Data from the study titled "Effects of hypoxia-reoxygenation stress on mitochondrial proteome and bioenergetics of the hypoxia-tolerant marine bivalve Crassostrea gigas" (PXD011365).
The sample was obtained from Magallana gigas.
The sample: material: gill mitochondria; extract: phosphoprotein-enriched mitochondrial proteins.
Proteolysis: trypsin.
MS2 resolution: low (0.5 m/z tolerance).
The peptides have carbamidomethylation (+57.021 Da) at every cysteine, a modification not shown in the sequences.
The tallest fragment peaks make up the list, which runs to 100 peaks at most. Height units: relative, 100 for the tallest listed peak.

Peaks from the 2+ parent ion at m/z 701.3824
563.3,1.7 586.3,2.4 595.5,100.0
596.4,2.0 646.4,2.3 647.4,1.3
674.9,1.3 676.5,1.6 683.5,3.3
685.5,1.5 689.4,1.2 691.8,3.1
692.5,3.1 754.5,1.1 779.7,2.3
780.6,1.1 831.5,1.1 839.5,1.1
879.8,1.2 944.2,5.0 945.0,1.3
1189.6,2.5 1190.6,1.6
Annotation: [(586.3, "y11-18(2+)"), (595.5, "y11(2+)"), (692.5, "prec-18(2+)"), (839.5, "b8"), (1189.6, "y11"), (1190.6, "y11 iso1")]
Ranked matches:
#1 LVPEASEITTSVR - 90%
Modifications: none | Monoisotopic mass: 1400.7511 Da | Error: -0.6 ppm | Matched intensity: 77% | Bond coverage: 2 of 12 | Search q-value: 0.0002 | From protein: RUN and FYVE domain-containing protein 2 (A0A8W8IM92) | Protein positions: 127-139 | Organism: Magallana gigas | Measured neutral mass: 1400.750 Da | Residues whose order the peaks leave open: L1-V2, P3-I8, T9-R13